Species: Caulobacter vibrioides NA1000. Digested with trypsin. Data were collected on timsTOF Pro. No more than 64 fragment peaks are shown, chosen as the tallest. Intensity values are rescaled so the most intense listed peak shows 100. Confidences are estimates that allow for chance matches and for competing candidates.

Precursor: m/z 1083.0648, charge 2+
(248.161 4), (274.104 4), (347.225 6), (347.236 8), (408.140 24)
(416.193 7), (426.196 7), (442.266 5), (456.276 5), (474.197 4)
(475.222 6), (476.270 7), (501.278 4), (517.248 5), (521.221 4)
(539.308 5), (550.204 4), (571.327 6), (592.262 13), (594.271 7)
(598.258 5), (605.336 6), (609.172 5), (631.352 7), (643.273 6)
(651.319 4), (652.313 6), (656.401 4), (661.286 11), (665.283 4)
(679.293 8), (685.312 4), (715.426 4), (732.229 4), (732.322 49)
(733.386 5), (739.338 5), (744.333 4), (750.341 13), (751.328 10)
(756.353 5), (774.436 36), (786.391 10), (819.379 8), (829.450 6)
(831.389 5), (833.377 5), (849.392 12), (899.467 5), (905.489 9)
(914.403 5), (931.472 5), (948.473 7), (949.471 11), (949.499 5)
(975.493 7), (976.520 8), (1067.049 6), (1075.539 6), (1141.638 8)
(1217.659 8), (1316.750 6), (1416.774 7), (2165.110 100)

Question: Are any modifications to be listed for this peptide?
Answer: The answer is no.

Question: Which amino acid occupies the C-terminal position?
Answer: The residue is lysine (K).

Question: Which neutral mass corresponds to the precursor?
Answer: That works out to 2164.115 Da: (m/z − 1.00728) × 2.

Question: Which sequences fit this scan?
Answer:
- DEYLASAVVLQAMGQLEVTK (99%)

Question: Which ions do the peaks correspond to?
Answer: 248.161 y2+, 347.225 y3+, 476.270 y4+, 774.436 y7+, 905.489 y8+, 976.520 y9+, 1217.659 y11+, 1316.750 y12+, 408.140 b3+, 521.221 b4+, 592.262 b5+, 679.293 b6+, 750.341 b7+, 849.392 b8+, 948.473 b9+, 661.286 b6-H2O+, 732.322 b7-H2O+, 831.389 b8-H2O+, 2165.110 parent+